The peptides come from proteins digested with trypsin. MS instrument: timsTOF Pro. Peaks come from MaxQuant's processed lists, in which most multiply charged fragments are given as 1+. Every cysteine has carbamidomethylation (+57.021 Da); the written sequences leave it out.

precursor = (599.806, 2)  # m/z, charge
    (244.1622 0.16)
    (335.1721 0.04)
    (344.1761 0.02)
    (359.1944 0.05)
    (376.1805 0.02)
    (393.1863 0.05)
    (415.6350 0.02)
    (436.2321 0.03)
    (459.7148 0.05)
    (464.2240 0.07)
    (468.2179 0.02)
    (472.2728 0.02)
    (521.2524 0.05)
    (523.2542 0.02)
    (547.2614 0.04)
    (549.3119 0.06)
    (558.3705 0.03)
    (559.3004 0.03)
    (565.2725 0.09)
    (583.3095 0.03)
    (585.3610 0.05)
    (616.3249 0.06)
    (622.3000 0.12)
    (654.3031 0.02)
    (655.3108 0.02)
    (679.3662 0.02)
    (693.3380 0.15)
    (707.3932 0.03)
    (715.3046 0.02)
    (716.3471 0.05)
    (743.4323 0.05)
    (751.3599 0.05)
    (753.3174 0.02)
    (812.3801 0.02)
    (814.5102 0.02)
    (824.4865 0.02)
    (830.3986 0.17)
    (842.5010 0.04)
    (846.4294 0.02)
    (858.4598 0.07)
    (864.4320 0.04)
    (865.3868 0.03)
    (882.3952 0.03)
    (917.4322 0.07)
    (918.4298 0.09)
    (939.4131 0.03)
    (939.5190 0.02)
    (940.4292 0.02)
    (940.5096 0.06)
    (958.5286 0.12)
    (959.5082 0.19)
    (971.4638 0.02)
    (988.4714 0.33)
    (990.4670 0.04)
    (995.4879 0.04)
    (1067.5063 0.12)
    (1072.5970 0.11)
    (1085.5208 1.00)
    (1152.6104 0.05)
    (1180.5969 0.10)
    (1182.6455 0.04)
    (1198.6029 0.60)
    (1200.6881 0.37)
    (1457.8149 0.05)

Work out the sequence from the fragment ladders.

The precursor sits at m/z 599.806 with charge 2+, so the neutral mass is 1197.597 Da.

Take water plus a proton (19.018) as the start and read the y series from the C-terminus:
y ion 335.1721: +316.1543 = an open gap
y ion 521.2524: +186.0803 = W
y ion 622.3000: +101.0476 = T
y ion 693.3380: +71.0380 = A
y ion 830.3986: +137.0606 = H
y ion 917.4322: +87.0336 = S
y ion 988.4714: +71.0392 = A
y ion 1085.5208: +97.0494 = P
Last y ion to whole peptide (MH+): 113.08 = L/I

b series (read from the N-terminus; start 1.007, a proton):
b ion 864.4320: +863.4247 = an open gap
b ion 995.4879: +131.0559 = M
Spacing between the final b ion and MH+ minus water: 185.11 = a gap that may be G + K (this step gives no order)

These singly charged ions give only part of the sequence: LPASHATWM(185.11 Da). I and L are not distinguished.

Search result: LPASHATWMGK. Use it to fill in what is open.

185.11 = GK (calculated 185.116)
Whole peptide: calculated 1197.596 Da, measured 1197.597.

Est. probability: 0.99
What each peak is:
y3: 335.1721
int(PASH): 393.1863
int(PASHA): 464.2240
y4: 521.2524
b6-H2O: 559.3004
int(PASHAT): 565.2725
y5: 622.3000
y6: 693.3380
y7-H2O: 812.3801
y7: 830.3986
b8-H2O: 846.4294
b8: 864.4320
y8: 917.4322
y9: 988.4714
b9: 995.4879
y10-H2O: 1067.5063
y10: 1085.5208
p: 1198.6029